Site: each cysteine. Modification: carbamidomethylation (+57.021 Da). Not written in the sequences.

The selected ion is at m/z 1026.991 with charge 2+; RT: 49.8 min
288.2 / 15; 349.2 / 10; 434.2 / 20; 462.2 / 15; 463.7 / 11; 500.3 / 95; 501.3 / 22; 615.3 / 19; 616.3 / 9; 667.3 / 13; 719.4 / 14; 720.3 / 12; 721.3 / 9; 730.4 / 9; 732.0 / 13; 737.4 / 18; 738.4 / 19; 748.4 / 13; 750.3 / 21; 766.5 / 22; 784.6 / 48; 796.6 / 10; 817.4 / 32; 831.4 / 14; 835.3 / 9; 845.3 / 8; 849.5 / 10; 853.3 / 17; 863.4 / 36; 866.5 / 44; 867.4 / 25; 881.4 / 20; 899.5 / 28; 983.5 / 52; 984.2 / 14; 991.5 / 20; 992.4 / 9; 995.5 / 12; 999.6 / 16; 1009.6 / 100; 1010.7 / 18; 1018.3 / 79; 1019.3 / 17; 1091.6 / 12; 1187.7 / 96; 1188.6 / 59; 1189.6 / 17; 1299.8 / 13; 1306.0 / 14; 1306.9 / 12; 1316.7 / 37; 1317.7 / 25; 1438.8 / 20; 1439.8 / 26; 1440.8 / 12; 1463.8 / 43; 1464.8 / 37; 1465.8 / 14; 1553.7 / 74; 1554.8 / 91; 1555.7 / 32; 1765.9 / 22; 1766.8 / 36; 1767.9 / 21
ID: FSNLKFEPAGMTDDPDIR
ID confidence: 99%
Not ruled out: none close
Mods: none
Molecular formula: C90H137N23O30S
Calculated monoisotopic mass: 2051.9622 Da
Explained intensity: 47%
Bond coverage: 11 of 17
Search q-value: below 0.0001
Source protein: Vitamin B12-dependent ribonucleotide reductase (H641_01046, U1FF72)
Taxon: Cutibacterium granulosum
Measured neutral mass: 2051.967 Da
Order taken from the database: F1-N3, P8-G10, P15-D16, I17-R18
Ion assignments:
288.2 / 15 = y2+; 349.2 / 10 = b3+; 434.2 / 20 = none; 462.2 / 15 = none; 463.7 / 11 = none; 500.3 / 95 = y4+; 501.3 / 22 = y4+ isotope; 615.3 / 19 = y5+; 616.3 / 9 = y5+ isotope; 667.3 / 13 = none; 719.4 / 14 = b6-H2O+; 720.3 / 12 = none; 721.3 / 9 = none; 730.4 / 9 = y6+; 732.0 / 13 = none; 737.4 / 18 = b6+; 738.4 / 19 = none; 748.4 / 13 = none; 750.3 / 21 = none; 766.5 / 22 = none; 784.6 / 48 = none; 796.6 / 10 = y14++; 817.4 / 32 = none; 831.4 / 14 = y7+; 835.3 / 9 = none; 845.3 / 8 = none; 849.5 / 10 = b7-NH3+; 853.3 / 17 = none; 863.4 / 36 = none; 866.5 / 44 = b7+; 867.4 / 25 = b7+ isotope; 881.4 / 20 = none; 899.5 / 28 = none; 983.5 / 52 = none; 984.2 / 14 = none; 991.5 / 20 = none; 992.4 / 9 = none; 995.5 / 12 = none; 999.6 / 16 = none; 1009.6 / 100 = none; 1010.7 / 18 = none; 1018.3 / 79 = prec-H2O++; 1019.3 / 17 = none; 1091.6 / 12 = b10+; 1187.7 / 96 = y11+; 1188.6 / 59 = y11+ isotope; 1189.6 / 17 = none; 1299.8 / 13 = none; 1306.0 / 14 = none; 1306.9 / 12 = none; 1316.7 / 37 = y12+; 1317.7 / 25 = y12+ isotope; 1438.8 / 20 = b13+; 1439.8 / 26 = none; 1440.8 / 12 = none; 1463.8 / 43 = y13+; 1464.8 / 37 = y13+ isotope; 1465.8 / 14 = none; 1553.7 / 74 = b14+; 1554.8 / 91 = none; 1555.7 / 32 = none; 1765.9 / 22 = b16+; 1766.8 / 36 = none; 1767.9 / 21 = none

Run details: Organism of origin: Cutibacterium granulosum DSM 20700. The proteins had been digested by trypsin. Precursors were fragmented using CID; instrument: Orbitrap Fusion Lumos. Fragment masses are of low resolution, good to about 0.5 m/z.